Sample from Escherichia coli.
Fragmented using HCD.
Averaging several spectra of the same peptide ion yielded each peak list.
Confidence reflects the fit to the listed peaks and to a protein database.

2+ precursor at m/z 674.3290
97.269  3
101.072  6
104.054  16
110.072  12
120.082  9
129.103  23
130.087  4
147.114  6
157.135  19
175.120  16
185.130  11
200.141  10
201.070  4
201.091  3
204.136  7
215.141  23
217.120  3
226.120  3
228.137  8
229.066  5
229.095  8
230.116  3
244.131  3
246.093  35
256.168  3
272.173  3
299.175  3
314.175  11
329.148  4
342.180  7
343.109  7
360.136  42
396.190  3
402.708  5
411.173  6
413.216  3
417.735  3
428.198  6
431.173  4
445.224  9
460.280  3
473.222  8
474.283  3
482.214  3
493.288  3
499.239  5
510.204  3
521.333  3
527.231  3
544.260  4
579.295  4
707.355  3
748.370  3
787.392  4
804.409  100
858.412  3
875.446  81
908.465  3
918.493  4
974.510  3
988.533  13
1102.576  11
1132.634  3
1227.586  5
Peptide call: MNNIAPQSSVMR
Estimated probability: 99%
Molecular formula: C54H94N18O18S2
Calculated monoisotopic mass: 1346.6435 Da
Explained intensity: 70%
Bond coverage: 7 of 11
Annotated peaks:
y(1): 175.120
y(5): 579.295
y(6): 707.355
y(7): 804.409
y(7)++: 402.708
y(8): 875.446
y(9): 988.533
y(10): 1102.576
b(2): 246.093
b(3): 360.136
b(4): 473.222
b(5): 544.260
y(8)-NH3: 858.412
b(2)-NH3: 229.066
b(3)-NH3: 343.109
b(5)-NH3: 527.231
a(4): 445.224
internal IA-CO: 157.135
internal IA: 185.130
internal NI-CO: 200.141
internal PQ: 226.120
internal NI: 228.137
internal NN: 229.095
internal NIA: 299.175
internal NNI: 342.180
internal NNIA: 413.216
imm Q: 101.072
imm M: 104.054